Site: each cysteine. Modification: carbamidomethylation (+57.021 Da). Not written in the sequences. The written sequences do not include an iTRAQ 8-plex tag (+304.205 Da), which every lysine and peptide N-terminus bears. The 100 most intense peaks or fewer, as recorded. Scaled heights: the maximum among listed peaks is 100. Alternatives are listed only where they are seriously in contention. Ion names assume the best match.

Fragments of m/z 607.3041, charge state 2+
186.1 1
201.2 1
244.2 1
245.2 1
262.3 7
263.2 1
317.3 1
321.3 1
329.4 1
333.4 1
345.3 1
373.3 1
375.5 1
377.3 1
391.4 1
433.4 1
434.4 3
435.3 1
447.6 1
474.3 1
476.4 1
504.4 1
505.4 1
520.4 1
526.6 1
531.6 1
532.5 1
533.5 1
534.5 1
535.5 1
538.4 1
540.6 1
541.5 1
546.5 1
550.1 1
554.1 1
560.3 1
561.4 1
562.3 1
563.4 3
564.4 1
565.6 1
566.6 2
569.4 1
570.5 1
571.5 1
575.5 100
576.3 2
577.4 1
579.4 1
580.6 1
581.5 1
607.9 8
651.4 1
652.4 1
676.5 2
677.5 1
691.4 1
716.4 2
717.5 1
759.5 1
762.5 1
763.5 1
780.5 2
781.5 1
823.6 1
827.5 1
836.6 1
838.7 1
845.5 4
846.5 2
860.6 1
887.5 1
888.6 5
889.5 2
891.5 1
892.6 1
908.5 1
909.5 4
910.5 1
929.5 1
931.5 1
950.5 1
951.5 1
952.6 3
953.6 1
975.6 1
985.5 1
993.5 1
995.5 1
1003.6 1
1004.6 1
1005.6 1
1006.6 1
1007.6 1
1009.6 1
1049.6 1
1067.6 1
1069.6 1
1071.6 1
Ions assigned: y2 262.3; b1 434.4; b2 563.4; b5 952.6; b1 M+1 435.3; b2 M+1 564.4; b5 M+1 953.6
Sequence: EELM(ox)ESR
Match confidence: 90%
Chemical formula: C42[13C]7H84N13[15N]O19S
Monoisotopic mass: 1212.5963 Da
Matched intensity: 9%
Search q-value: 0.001
Order not shown by the fragments: L3-E5, S6-R7

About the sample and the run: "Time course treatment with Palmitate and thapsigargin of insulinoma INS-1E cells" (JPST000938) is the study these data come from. Organism(s): Rattus rattus. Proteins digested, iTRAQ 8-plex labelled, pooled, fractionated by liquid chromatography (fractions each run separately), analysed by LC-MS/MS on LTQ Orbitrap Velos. The protein sample was treated with trypsin for digestion. Instrument = LTQ Orbitrap Velos; fragmentation = CID. Fragment tolerance: 0.5 m/z.